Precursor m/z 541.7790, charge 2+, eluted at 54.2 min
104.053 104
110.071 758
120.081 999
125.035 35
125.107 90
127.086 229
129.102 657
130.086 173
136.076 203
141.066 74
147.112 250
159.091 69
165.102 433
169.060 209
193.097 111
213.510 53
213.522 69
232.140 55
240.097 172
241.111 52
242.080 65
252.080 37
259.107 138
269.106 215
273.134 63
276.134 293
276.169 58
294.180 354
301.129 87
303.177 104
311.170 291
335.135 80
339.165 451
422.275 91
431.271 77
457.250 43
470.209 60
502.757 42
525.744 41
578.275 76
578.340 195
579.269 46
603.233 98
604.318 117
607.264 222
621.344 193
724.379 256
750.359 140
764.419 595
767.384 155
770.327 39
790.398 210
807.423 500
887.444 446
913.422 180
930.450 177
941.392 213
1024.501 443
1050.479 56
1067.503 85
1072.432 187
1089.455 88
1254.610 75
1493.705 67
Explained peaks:
120.081,immonium F
159.091,immonium W
232.140,y2+
259.107,b2-NH3+
276.134,b2+
303.177,y3+
457.250,y4-NH3+
604.318,y5-NH3+
621.344,y5+
790.398,y6-NH3+
807.423,y6+
What it could be:
1. FQWFK[Carbamyl]AGR	probable, 85%
2. other	outside chance, 15%
Calculated mass: 1081.5457 Da
Precursor mass error: -2.1 ppm
Share of listed intensity explained: 22%
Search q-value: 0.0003
Source protein: Titin (Ttn, A2ASS6)
Protein positions: 4375-4382
Neutral mass: 1081.543 Da
Order not fixed by the main ion series: F1-Q2, F4-K5, G7-R8

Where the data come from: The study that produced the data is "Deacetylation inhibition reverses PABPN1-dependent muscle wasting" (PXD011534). Source species: Mus musculus. Conditions of this sample: genotype: PABPN1 knockdown (shRNA); extract: acetyl-lysine peptide enrichment. Protease used: trypsin. The measurements were made on Q Exactive.